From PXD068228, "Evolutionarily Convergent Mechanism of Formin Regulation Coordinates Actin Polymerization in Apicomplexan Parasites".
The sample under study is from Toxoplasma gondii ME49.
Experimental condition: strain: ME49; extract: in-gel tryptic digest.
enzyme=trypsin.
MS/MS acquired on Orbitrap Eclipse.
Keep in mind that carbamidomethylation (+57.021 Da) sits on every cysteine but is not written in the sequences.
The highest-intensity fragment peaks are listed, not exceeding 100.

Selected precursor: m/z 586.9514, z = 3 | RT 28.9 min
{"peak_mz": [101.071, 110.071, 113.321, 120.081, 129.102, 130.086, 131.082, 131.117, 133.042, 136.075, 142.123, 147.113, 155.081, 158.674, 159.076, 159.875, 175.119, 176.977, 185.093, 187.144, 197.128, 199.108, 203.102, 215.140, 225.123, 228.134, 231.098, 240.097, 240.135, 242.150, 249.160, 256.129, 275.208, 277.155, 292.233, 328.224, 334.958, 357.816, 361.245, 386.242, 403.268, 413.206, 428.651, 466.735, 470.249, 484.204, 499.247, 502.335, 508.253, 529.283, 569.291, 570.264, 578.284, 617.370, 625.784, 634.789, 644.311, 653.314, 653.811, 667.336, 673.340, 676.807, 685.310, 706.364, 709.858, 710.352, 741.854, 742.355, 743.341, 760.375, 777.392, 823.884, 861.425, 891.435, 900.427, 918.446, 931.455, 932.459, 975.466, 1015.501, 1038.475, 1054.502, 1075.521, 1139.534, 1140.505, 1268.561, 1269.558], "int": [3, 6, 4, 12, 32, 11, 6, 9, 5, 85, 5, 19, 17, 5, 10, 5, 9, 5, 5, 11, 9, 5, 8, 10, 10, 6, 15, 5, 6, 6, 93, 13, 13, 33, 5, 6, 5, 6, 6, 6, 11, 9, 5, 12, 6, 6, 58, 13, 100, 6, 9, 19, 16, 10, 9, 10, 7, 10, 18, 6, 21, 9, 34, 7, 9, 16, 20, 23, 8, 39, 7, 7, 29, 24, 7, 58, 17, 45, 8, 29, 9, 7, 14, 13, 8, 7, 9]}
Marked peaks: 101.071 is immonium Q; 129.102 is y1-18; 130.086 is y1-17; 133.042 is immonium C(cam); 136.075 is immonium Y; 147.113 is y1; 249.160 is a2; 275.208 is y2; 277.155 is b2; 386.242 is y3-17; 403.268 is y3; 502.335 is y4; 570.264 is y9^2; 617.370 is y5; 625.784 is y10-18^2; 634.789 is y10^2; 653.314 is y11-64^2; 685.310 is y11^2; 741.854 is y12^2; 742.355 is y12^2 M+1; 760.375 is y6-17; 777.392 is y6; 891.435 is y7; 1038.475 is y8; 1075.521 is y9-64; 1139.534 is y9; 1268.561 is y10; 1269.558 is y10 M+1
Call: LYITETM(+15.99)NCDVQKK, probability 99%
Elemental formula: C74H123N19O26S2
Monoisotopic mass: 1757.8328 Da
Cleavages seen: 12 of 13
Protein match: Myosin light chain 2, putative (TGME49_297470, S8FBF7)
Location: 145-158
Protein's organism: Toxoplasma gondii
Residues whose order the peaks leave open: L1-Y2